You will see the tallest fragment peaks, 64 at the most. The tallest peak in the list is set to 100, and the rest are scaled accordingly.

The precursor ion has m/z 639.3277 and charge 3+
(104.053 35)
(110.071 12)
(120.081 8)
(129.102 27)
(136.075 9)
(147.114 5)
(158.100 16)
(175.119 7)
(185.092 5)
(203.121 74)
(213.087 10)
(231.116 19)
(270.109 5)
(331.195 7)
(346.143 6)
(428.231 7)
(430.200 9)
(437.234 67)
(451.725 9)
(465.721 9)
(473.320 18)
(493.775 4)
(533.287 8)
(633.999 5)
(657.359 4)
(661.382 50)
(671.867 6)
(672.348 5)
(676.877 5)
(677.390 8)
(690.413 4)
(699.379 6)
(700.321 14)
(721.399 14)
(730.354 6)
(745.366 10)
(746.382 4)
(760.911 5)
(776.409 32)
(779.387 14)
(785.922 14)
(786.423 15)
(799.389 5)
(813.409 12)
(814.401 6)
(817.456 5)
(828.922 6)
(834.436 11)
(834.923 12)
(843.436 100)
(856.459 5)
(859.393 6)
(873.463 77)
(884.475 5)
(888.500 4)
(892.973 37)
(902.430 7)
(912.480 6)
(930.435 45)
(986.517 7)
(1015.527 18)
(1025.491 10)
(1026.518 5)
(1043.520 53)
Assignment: MVDEVREALPDGMGIRK (prob. 99%)
Molecular formula: C80H138N24O26S2; Precursor error: -2.2 ppm; Backbone bonds with an ion: 13 of 16; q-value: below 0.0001; Organism: Akkermansia muciniphila; Stretches of unproven order: G12-M13, G14-R16
Fragment annotation:
(104.053 35) Imm-M
(110.071 12) ?
(120.081 8) ?
(129.102 27) y1-H2O
(136.075 9) ?
(147.114 5) y1
(158.100 16) ?
(175.119 7) ?
(185.092 5) internal PD-CO
(203.121 74) a2
(213.087 10) internal PD
(231.116 19) b2
(270.109 5) internal PDG
(331.195 7) y6^2
(346.143 6) b3
(428.231 7) y8-H2O^2
(430.200 9) b7^2
(437.234 67) y8^2
(451.725 9) ?
(465.721 9) b8^2
(473.320 18) y4
(493.775 4) y9^2
(533.287 8) ?
(633.999 5) ?
(657.359 4) ?
(661.382 50) y6
(671.867 6) y12^2
(672.348 5) ?
(676.877 5) ?
(677.390 8) ?
(690.413 4) ?
(699.379 6) ?
(700.321 14) ?
(721.399 14) y13^2
(730.354 6) b6
(745.366 10) ?
(746.382 4) ?
(760.911 5) ?
(776.409 32) y7
(779.387 14) ?
(785.922 14) y14^2
(786.423 15) y14^2+i
(799.389 5) ?
(813.409 12) ?
(814.401 6) ?
(817.456 5) ?
(828.922 6) ?
(834.436 11) y15-H2O^2
(834.923 12) y15-NH3^2
(843.436 100) y15^2
(856.459 5) ?
(859.393 6) b7
(873.463 77) y8
(884.475 5) ?
(888.500 4) ?
(892.973 37) y16^2
(902.430 7) ?
(912.480 6) ?
(930.435 45) b8
(986.517 7) ?
(1015.527 18) a9
(1025.491 10) ?
(1026.518 5) ?
(1043.520 53) b9

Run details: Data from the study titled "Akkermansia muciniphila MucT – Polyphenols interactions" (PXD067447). Species of origin: Akkermansia muciniphila ATCC BAA-835. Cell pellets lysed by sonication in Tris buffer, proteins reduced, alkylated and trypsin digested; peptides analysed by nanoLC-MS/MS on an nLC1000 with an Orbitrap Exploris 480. Conditions of this sample: strain: MucT (ATCC BAA-835); material: cells; medium: basal medium; treatment: vehicle control; time: 12 h. Enzyme used for proteolysis: trypsin. MS2 spectra: HCD, acquired on Orbitrap Exploris 480.